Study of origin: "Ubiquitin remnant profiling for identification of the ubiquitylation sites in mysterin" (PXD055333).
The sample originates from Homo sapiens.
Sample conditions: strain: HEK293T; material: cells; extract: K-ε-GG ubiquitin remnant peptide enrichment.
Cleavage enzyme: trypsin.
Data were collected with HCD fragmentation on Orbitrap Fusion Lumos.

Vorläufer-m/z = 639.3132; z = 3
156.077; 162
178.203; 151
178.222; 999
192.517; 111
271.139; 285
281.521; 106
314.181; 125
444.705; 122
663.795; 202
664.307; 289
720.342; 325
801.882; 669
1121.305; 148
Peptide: AK[+114.0429]YLATSQPRPDSSGSH [90%]
Modified residues: a diglycine remnant of ubiquitin on K2
Elemental formula: C80H126N26O29
Theoretical neutral mass: 1914.9184 Da
Precursor mass error: -0.3 ppm
Matched intensity: 40%
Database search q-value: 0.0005
Source protein: Protein tweety homolog 3 (TTYH3, Q9C0H2)
Protein positions: 507-523
Taxon: Homo sapiens
Residues the ladder does not order: A1-K2, A5-S16
Identified fragments:
156.077; 162 "y1"
178.203; 151 "?"
178.222; 999 "?"
192.517; 111 "?"
271.139; 285 "?"
281.521; 106 "?"
314.181; 125 "b2"
444.705; 122 "?"
663.795; 202 "y13++"
664.307; 289 "?"
720.342; 325 "y14++"
801.882; 669 "y15++"
1121.305; 148 "?"